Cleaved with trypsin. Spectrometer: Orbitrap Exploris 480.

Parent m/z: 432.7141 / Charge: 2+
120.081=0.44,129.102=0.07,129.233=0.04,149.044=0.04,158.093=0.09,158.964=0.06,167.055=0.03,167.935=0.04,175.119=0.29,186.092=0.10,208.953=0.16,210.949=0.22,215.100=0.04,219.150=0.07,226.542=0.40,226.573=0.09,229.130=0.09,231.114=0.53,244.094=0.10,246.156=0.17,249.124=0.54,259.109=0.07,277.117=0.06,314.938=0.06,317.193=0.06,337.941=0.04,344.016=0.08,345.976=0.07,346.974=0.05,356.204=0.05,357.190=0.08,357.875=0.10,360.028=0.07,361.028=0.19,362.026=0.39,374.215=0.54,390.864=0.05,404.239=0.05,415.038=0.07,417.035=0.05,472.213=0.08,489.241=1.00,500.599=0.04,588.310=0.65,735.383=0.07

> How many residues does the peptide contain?
Length: 7 residues.

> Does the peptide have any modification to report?
Modifications to report: none.

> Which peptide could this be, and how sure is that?
EFVDQAR
Reliability: 0.99
Also possible: n/a

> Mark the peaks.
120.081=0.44 Imm-F,129.102=0.07 unknown,129.233=0.04 unknown,149.044=0.04 unknown,158.093=0.09 y1-NH3,158.964=0.06 unknown,167.055=0.03 unknown,167.935=0.04 unknown,175.119=0.29 y1,186.092=0.10 unknown,208.953=0.16 unknown,210.949=0.22 unknown,215.100=0.04 internal VD,219.150=0.07 unknown,226.542=0.40 unknown,226.573=0.09 unknown,229.130=0.09 y2-NH3,231.114=0.53 unknown,244.094=0.10 internal DQ,246.156=0.17 y2,249.124=0.54 a2,259.109=0.07 b2-H2O,277.117=0.06 b2,314.938=0.06 unknown,317.193=0.06 unknown,337.941=0.04 unknown,344.016=0.08 unknown,345.976=0.07 unknown,346.974=0.05 unknown,356.204=0.05 y3-H2O,357.190=0.08 y3-NH3,357.875=0.10 unknown,360.028=0.07 unknown,361.028=0.19 unknown,362.026=0.39 unknown,374.215=0.54 y3,390.864=0.05 unknown,404.239=0.05 unknown,415.038=0.07 unknown,417.035=0.05 unknown,472.213=0.08 y4-NH3,489.241=1.00 y4,500.599=0.04 unknown,588.310=0.65 y5,735.383=0.07 y6

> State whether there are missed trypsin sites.
No missed sites.

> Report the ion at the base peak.
m/z 489.241 is assigned as y4, that is, the last 4 residues (DQAR), charge 1+.

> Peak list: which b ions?
b2.